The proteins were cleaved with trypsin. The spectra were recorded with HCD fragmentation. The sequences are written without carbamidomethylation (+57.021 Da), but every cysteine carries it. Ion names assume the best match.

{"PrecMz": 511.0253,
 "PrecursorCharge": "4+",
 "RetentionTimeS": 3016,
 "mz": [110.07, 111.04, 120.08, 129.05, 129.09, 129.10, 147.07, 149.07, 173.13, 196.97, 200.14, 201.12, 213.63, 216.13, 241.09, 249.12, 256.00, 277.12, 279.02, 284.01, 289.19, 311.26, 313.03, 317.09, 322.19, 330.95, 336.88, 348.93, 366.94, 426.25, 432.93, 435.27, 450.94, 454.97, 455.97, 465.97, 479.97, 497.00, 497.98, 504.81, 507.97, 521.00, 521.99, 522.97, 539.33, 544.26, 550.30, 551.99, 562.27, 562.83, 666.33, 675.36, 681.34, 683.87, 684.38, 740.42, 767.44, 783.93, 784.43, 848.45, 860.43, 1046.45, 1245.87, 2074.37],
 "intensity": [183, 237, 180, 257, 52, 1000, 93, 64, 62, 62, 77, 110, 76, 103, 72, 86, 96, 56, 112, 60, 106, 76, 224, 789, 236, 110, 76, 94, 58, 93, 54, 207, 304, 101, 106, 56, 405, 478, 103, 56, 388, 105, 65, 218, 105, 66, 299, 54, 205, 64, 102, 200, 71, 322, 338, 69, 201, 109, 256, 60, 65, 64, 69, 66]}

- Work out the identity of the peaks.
  110.07 immonium H; 129.10 y1-H2O; 200.14 y2-H2O; 201.12 y2-NH3; 213.63 y4++; 216.13 b2; 289.19 y3; 322.19 LHA internal; 336.88 y9+++; 426.25 y4; 435.27 ILHA internal; 504.81 y9++; 539.33 y5; 544.26 b5-H2O; 562.27 b5; 675.36 b6; 683.87 y12++; 740.42 y13++; 767.44 y7; 783.93 y14++

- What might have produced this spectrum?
  SKMQSINEDLKDILHAAK
Certainty: confident, 99%